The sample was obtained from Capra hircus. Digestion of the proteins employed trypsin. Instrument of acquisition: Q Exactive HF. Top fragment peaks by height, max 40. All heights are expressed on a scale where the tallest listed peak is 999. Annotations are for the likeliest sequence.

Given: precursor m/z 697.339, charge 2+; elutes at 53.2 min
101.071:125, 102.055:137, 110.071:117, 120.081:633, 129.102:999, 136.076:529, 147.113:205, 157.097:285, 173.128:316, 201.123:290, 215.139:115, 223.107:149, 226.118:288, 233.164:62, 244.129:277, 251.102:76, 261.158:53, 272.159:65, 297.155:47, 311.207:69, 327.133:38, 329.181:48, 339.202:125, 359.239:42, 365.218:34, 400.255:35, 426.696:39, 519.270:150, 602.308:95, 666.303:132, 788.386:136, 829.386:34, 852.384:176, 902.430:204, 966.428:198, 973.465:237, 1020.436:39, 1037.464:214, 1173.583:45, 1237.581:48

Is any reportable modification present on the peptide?
Yes, it bears oxidation on M8 and carbamidomethylation on C9.

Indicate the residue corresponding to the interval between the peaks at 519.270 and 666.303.
For a gap of 147.033, the match is methionine (M) with oxidation, with residue mass 147.035.

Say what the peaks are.
m/z 129.102: a2
m/z 173.128: int SL-CO
m/z 201.123: int SL
m/z 226.118: b3-H2O
m/z 157.097: b2
m/z 244.129: b3
m/z 973.465: y8-CH4SO
m/z 1037.464: y8
m/z 902.430: y7-CH4SO
m/z 966.428: y7
m/z 852.384: y6
m/z 519.270: y4
m/z 788.386: y6-CH4SO
m/z 666.303: y5
m/z 339.202: b4-H2O
m/z 602.308: y5-CH4SO
m/z 272.159: int SLA
m/z 1237.581: y10
m/z 1173.583: y10-CH4SO
m/z 359.239: y3
m/z 1020.436: y8-NH3
m/z 426.696: y6^2

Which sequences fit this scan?
GVSLANWM(ox)C(cam)LAR
Match confidence: 99%

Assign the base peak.
m/z 129.102 is assigned as a2, that is, the first 2 residues (GV), charge 1+, minus CO.

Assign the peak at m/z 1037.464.
At m/z 1037.464 the ion is y8, which denotes the last 8 residues (ANWMCLAR), charge 1+.

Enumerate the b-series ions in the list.
b2 and b3.

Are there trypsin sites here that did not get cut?
No site was missed.